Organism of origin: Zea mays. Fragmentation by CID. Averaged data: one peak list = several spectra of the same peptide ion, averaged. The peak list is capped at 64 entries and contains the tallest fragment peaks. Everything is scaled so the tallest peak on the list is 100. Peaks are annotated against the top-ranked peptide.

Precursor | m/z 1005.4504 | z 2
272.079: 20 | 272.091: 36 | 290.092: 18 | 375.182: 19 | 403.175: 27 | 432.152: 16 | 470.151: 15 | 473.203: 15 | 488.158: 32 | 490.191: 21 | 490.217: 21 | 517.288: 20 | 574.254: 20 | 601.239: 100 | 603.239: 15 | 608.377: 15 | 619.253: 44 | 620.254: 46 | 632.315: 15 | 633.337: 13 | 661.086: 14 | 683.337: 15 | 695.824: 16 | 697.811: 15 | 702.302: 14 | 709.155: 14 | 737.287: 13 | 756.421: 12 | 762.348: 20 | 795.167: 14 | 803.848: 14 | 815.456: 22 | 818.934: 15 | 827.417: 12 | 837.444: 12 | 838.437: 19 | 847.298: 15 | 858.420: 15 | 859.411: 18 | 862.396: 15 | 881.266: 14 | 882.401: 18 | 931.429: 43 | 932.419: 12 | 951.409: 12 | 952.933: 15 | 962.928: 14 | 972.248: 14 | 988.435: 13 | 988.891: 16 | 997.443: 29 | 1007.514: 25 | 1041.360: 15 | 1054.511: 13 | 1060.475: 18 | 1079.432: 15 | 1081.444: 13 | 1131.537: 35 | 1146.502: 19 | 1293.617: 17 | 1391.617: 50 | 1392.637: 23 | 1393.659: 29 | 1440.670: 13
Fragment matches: 517.29 -> y4; 632.32 -> y5 +N(deam); 931.43 -> y8 +ANN; 1060.48 -> y9 +E; 1391.62 -> y12 +PYA; 290.09 -> b3 +SSD; 403.18 -> b4 +L; 619.25 -> b6 +SE; 1079.43 -> b10; 272.08 -> b3-H2O; 601.24 -> b6-H2O; 375.18 -> a4; 932.42 -> y8 13C; 1392.64 -> y12 13C; 1393.66 -> y12 13C2
Ranking:
1) SSDLSEPYAEANNN(deam)EIQK - 85%
2) SSDLSEPYAEAN(deam)NNEIQK - 5%
3) SSDLSEPYAEANNNEIQ(deam)K - 5%
Modified residues: deamidation on N14 | Molecular formula: C83H128N22O36 | Intensity explained: 34% | Bonds covered: 7 of 17